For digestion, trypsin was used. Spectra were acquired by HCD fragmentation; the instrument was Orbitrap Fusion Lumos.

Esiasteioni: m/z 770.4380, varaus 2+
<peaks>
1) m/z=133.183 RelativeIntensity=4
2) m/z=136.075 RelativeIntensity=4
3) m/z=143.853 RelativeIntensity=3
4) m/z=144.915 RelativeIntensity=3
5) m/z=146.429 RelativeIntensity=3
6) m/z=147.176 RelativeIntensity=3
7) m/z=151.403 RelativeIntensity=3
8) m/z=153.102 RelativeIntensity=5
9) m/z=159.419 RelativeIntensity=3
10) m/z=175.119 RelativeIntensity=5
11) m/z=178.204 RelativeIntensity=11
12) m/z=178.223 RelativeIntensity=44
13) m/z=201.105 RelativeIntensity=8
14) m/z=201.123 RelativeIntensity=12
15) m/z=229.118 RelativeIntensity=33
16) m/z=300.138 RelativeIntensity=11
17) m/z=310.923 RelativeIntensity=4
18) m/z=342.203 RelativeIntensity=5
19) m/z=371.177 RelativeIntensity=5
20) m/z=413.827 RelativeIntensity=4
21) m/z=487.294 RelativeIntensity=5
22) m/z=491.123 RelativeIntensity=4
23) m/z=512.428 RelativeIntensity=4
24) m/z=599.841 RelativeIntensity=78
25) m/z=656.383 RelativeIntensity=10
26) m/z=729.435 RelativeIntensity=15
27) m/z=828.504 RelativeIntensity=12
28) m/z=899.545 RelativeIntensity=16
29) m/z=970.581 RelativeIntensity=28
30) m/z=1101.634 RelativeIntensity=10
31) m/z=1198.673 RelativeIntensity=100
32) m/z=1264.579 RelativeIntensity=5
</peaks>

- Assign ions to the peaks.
  175.12,y1
201.12,a2
229.12,b2
300.14,internal PMA
342.20,b3
371.18,internal PMAA
487.29,y4
599.84,y10^2
656.38,y11^2
729.44,y5
828.50,y6
899.55,y7
970.58,y8
1198.67,y10

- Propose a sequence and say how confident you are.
  #1 EVIPMAAVK[+114.0429]QALR	0.99